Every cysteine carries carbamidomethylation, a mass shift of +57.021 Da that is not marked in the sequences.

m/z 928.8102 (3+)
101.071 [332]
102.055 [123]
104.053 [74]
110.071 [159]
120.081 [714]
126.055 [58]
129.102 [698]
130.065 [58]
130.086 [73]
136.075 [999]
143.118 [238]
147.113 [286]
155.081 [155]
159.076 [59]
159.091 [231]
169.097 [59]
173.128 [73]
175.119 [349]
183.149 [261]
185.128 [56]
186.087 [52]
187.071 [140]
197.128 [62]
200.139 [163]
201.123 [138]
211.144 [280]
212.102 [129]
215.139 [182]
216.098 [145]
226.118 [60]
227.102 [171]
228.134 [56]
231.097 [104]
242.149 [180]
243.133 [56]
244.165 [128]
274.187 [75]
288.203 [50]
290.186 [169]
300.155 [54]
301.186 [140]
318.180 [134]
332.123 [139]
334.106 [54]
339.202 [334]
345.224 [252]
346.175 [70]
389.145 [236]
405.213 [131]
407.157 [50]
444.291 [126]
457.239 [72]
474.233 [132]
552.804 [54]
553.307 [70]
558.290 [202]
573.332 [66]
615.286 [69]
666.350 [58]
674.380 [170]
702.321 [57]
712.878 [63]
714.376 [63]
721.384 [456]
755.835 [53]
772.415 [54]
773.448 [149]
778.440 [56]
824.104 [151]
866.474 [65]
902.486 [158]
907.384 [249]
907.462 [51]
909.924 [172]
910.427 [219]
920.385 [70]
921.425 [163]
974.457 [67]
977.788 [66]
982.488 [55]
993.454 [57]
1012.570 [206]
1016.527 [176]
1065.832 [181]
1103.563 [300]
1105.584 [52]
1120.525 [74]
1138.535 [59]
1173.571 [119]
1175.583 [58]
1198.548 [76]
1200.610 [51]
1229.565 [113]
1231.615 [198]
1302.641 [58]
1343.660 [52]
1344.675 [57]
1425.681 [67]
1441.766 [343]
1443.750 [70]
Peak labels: y1 +R 175.119, y2 +V 274.187, y3 +A 345.224, y4 +V 444.291, y5 +E 573.332, y6 +T 674.380, y7 +V 773.448, y8 +E 902.486, y9 +N 1016.527, y10 +S 1103.563, y11 +Q 1231.615, y13 +PL 1441.766, y13++ 721.384, b6 457.239, b12 1229.565, a2 101.071, int EVA 300.155, int PLQ 339.202, Imm-E 102.055, Imm-W 159.091
Proposed peptides:
1) AGATGVQWCLQGLPLQSNEVTEVAVR picked at isotope +1 [0.90]
Modifications: only the fixed ones
Formula: C120H195N35O39S
Calculated mass: 2782.4072 Da
Backbone bonds with an ion: 14 of 25
Order taken from the database: A1-V6, Q7-G12, P14-L15

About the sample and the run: The biological material was derived from Homo sapiens. Proteins were subjected to digestion with trypsin. How were the ions fragmented? By HCD.